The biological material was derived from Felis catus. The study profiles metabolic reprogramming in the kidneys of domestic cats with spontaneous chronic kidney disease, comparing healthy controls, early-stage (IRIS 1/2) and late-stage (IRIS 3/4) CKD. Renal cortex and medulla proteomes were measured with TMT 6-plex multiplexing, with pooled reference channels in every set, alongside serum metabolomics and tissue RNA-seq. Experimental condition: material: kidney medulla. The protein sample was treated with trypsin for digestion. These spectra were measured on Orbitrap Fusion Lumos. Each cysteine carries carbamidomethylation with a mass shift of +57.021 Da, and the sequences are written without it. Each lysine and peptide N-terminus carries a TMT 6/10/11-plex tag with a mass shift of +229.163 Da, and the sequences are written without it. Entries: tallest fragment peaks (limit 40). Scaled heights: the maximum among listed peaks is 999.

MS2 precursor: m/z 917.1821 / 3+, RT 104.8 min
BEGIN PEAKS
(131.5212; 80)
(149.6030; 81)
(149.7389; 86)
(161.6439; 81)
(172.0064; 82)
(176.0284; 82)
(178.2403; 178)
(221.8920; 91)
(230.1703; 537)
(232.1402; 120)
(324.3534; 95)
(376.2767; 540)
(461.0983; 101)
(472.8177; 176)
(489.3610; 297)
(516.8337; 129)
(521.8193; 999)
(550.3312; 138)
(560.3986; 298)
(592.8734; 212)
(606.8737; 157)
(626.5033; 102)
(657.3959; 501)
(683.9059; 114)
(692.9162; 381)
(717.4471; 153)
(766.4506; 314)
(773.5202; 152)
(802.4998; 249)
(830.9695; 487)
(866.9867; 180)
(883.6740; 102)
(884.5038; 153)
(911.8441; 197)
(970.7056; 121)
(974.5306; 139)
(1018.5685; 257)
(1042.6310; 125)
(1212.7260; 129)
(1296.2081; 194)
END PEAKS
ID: SVKGPDGLTAFEATDNQAIK
Conf.: secure
Modified residues: only the fixed ones; Calculated mass: 2748.5266 Da; Precursor mass error: -0.8 ppm; Explained intensity: 66%; Protein match: Myotrophin (MTPN, A0ABI7WJ49); Measured neutral mass: 2748.524 Da
Ions assigned: whole tag 230.1703, y1 376.2767, y2 489.3610, b6²⁺ 521.8193, b7²⁺ 550.3312, y3 560.3986, b8²⁺ 606.8737, b9²⁺ 657.3959, b10-H2O²⁺ 683.9059, b10²⁺ 692.9162, b11²⁺ 766.4506, y5 802.4998, b12²⁺ 830.9695, b15²⁺ 974.5306, y7 1018.5685, b6 1042.6310, b8 1212.7260